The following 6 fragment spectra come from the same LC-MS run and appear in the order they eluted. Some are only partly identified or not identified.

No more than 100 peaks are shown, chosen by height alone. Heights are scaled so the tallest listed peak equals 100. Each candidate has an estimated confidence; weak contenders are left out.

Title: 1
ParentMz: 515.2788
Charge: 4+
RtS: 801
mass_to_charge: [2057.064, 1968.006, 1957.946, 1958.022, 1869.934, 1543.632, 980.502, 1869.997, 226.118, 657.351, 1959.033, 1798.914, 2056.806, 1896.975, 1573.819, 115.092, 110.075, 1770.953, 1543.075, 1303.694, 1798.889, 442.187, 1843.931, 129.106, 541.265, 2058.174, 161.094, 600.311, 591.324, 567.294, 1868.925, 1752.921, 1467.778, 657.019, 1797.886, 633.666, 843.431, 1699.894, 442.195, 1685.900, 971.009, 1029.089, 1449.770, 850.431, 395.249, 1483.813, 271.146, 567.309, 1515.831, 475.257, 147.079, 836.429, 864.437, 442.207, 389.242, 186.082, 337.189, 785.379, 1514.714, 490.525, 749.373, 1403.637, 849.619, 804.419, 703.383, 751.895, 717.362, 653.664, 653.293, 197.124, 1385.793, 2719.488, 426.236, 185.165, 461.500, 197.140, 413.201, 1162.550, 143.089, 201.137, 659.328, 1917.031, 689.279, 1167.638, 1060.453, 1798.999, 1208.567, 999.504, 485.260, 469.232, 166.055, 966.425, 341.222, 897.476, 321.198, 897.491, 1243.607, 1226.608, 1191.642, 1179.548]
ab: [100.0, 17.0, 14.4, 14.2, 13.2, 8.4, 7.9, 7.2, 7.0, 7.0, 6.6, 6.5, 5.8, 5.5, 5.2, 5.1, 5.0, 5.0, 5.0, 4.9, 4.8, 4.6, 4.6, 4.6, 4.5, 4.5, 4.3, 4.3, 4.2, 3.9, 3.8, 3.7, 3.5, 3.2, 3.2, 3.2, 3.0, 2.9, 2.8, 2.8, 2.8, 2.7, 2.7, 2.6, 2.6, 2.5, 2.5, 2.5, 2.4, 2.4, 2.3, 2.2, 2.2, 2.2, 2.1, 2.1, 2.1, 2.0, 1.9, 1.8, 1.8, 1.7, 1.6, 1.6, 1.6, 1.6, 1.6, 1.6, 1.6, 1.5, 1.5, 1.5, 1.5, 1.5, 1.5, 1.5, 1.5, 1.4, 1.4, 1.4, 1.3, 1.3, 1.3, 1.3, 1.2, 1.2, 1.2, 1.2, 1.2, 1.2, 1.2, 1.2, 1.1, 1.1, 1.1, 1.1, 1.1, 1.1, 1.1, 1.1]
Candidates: none found

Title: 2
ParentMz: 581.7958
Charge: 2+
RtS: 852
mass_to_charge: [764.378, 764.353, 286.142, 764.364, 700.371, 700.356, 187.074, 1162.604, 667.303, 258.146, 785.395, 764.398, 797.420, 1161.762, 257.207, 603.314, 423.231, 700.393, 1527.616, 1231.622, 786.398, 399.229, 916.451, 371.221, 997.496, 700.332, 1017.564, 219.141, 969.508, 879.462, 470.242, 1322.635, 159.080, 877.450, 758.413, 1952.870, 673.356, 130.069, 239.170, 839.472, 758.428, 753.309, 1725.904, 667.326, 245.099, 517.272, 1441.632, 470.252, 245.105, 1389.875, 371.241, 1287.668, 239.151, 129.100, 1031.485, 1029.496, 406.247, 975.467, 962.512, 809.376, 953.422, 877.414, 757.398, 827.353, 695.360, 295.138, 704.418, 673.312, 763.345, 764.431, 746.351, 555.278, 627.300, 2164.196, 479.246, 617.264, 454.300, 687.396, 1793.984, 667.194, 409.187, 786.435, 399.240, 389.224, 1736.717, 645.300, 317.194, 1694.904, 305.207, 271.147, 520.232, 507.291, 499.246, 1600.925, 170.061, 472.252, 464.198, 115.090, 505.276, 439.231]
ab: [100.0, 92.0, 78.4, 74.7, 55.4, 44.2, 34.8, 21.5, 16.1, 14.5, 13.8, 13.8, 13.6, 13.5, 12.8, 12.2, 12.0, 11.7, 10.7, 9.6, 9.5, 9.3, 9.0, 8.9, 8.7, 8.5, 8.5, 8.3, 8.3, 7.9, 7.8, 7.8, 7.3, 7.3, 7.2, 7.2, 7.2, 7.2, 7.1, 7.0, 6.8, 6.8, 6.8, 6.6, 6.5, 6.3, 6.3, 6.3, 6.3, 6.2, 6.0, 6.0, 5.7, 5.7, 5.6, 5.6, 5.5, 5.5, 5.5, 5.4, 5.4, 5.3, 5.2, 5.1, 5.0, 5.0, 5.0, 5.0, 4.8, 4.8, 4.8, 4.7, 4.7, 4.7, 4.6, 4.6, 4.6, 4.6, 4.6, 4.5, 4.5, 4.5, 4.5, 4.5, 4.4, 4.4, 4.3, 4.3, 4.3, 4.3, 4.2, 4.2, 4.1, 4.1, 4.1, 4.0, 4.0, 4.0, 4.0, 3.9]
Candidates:
1) GEVIPPM[+15.9949]KEF (0.90)
Ions assigned: 423.23 is y3+ | 667.30 is y5+ | 764.36 is y6+ | 877.45 is y7+ | 439.23 is y7++ | 187.07 is b2+ | 286.14 is b3+ | 399.23 is b4+ | 997.50 is b9+ | 499.25 is b9++ | 603.31 is y5-CH4SO+ | 700.37 is y6-CH4SO+ | 746.35 is y6-H2O+ | 159.08 is a2+ | 258.15 is a3+ | 969.51 is a9+ | 470.24 is internal-PPM[+15.9949]K

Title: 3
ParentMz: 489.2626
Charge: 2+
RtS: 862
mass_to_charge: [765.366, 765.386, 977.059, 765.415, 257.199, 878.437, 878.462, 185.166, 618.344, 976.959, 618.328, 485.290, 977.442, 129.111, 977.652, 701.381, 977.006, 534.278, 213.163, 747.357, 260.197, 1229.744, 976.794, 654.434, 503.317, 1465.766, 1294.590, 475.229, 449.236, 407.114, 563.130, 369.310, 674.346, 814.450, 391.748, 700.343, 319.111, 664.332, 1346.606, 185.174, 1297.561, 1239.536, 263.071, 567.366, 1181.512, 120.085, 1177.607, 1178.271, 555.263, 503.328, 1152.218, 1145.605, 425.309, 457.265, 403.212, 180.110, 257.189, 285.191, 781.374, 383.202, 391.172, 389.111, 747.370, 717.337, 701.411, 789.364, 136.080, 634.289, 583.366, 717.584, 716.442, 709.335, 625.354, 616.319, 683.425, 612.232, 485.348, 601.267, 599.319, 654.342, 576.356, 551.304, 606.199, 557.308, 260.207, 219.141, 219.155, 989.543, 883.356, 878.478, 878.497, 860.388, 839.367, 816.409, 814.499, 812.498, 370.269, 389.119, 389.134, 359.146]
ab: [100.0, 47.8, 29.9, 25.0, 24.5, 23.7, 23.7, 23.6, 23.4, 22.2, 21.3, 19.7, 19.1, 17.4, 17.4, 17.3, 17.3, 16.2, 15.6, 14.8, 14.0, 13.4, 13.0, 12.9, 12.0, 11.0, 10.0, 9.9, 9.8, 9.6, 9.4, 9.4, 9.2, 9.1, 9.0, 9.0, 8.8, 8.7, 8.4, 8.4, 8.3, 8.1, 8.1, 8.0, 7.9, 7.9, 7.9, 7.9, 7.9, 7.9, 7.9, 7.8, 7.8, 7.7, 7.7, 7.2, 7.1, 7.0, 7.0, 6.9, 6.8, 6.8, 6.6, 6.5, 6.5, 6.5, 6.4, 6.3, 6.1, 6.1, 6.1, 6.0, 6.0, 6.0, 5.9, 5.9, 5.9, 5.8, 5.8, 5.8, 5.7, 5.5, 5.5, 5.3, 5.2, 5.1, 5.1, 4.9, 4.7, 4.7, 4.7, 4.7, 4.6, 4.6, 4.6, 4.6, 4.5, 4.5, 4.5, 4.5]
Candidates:
1) VLM[+15.9949]DGSVKL (0.75)
2) none of these (0.25)
Ions assigned: 260.20 is y2+ | 503.32 is y5+ | 618.34 is y6+ | 765.39 is y7+ | 383.20 is y7++ | 878.46 is y8+ | 213.16 is b2+ | 475.23 is b4+ | 701.38 is y7-CH4SO+ | 747.37 is y7-H2O+ | 601.27 is b6-H2O+ | 654.34 is b7-CH4SO+ | 700.34 is b7-H2O+ | 185.17 is a2+

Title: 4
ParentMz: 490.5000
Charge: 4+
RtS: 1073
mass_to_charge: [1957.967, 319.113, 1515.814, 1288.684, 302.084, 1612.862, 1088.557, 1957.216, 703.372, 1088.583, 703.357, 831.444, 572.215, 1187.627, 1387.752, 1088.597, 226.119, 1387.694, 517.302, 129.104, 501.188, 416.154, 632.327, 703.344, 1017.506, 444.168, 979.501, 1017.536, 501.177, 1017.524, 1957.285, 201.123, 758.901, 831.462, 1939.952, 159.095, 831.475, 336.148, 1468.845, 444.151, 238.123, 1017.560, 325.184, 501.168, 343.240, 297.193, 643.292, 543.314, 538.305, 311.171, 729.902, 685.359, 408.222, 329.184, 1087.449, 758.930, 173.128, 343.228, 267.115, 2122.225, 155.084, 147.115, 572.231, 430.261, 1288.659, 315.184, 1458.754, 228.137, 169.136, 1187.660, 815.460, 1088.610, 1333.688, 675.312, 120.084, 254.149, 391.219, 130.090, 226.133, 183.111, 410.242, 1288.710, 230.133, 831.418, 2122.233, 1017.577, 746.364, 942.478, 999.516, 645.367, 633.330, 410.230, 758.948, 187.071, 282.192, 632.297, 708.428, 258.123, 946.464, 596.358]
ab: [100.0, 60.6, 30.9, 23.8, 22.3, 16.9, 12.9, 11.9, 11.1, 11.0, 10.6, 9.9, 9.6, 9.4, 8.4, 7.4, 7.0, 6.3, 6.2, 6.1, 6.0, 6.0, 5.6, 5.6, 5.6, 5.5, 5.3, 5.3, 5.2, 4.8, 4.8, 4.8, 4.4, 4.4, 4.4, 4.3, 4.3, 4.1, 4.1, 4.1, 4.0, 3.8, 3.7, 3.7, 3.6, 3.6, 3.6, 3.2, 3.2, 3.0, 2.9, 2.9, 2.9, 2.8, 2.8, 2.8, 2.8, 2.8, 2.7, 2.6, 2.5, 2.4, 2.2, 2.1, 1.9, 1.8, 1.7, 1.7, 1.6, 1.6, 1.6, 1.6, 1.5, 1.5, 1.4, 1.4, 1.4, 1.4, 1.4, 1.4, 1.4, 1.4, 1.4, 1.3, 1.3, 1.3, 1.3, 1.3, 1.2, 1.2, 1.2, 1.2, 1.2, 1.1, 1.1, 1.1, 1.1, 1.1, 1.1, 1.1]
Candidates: no confident match

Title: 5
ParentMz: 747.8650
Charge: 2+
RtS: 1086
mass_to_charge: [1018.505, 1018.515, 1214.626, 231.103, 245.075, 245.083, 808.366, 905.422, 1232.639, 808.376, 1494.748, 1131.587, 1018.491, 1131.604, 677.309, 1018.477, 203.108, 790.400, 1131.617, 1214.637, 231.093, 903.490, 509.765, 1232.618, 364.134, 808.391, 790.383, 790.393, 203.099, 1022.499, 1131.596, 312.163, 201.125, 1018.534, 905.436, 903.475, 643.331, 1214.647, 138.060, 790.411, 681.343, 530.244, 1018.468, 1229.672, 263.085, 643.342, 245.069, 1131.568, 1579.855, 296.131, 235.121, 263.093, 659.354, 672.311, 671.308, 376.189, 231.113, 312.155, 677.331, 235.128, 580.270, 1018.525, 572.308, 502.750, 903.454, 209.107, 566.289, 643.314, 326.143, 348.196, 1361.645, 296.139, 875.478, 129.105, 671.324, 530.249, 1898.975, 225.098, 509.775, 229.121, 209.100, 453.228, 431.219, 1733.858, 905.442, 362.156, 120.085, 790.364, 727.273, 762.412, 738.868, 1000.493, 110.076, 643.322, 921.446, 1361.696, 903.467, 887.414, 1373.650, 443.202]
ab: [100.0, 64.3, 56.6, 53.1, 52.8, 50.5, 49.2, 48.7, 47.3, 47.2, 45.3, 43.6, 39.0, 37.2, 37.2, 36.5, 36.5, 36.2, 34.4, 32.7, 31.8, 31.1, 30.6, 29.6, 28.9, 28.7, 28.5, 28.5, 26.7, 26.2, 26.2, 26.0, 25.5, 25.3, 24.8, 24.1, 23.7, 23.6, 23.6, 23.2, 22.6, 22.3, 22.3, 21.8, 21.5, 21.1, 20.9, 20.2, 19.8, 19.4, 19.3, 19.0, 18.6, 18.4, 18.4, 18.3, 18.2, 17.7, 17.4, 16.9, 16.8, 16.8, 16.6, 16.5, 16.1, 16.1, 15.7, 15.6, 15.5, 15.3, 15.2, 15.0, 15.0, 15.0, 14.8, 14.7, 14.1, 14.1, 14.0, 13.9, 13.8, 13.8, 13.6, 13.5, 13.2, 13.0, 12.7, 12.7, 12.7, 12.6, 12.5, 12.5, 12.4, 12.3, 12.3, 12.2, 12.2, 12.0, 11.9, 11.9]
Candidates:
1) IPHSHAFIDLTED (0.99)
Ions assigned: 263.09 is y2+ | 364.13 is y3+ | 643.33 is b6+ | 790.40 is b7+ | 903.49 is b8+ | 1018.52 is b9+ | 509.77 is b9++ | 1131.60 is b10+ | 1232.64 is b11+ | 1361.70 is b12+ | 681.34 is b12++ | 245.08 is y2-H2O+ | 905.42 is y8-H2O+ | 1000.49 is b9-H2O+ | 1214.64 is b11-H2O+ | 738.87 is p-H2O++ | 362.16 is internal-HSH | 376.19 is internal-FID | 443.20 is internal-SHAF | 530.25 is internal-PHSHA

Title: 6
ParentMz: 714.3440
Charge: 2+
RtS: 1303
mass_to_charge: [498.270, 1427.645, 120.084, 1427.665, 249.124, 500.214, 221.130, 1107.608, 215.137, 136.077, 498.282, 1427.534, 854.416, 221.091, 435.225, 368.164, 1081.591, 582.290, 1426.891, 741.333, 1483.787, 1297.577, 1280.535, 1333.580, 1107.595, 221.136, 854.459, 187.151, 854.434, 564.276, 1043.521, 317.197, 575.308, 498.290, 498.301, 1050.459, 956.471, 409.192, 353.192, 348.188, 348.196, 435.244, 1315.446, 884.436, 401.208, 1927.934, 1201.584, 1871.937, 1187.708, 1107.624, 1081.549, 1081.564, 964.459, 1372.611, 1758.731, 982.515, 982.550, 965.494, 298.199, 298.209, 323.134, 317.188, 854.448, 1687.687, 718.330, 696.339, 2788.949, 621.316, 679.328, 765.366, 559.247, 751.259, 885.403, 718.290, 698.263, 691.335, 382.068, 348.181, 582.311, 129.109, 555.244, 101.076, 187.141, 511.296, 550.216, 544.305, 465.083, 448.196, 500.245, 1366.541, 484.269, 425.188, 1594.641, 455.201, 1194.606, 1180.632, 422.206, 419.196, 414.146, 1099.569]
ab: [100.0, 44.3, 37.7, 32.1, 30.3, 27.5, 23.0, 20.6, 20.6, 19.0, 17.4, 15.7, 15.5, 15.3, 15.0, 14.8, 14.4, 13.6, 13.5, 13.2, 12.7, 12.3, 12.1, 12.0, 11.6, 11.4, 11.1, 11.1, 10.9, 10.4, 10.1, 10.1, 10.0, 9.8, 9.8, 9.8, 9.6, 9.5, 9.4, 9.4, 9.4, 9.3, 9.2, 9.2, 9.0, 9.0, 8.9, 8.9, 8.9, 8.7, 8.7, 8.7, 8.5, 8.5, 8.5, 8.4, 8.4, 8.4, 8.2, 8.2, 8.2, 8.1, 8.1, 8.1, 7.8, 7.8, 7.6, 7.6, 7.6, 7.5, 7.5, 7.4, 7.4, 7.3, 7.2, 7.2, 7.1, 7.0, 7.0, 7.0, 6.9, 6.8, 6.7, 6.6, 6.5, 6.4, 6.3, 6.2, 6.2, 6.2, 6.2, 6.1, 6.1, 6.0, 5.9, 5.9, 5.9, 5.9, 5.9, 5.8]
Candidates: no reliable match

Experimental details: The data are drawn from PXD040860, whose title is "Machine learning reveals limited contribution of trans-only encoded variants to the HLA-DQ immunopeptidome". Species of origin: Homo sapiens. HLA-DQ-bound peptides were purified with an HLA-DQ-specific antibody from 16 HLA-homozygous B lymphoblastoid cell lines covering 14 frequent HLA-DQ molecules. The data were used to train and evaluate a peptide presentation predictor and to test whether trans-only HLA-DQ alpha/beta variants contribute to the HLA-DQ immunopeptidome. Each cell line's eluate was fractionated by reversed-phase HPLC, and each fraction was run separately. HLA-DQ affinity purification with SPVL3 antibody from cell pellets, acid elution, offline C18 RP-HPLC fractionation at pH 2 (2-min fractions), with iRT peptides added; nanoLC C18 gradient, TripleTOF 5600, positive mode IDA with CID. The experiment did not involve protease digestion of the sample. MS instrument: TripleTOF 5600.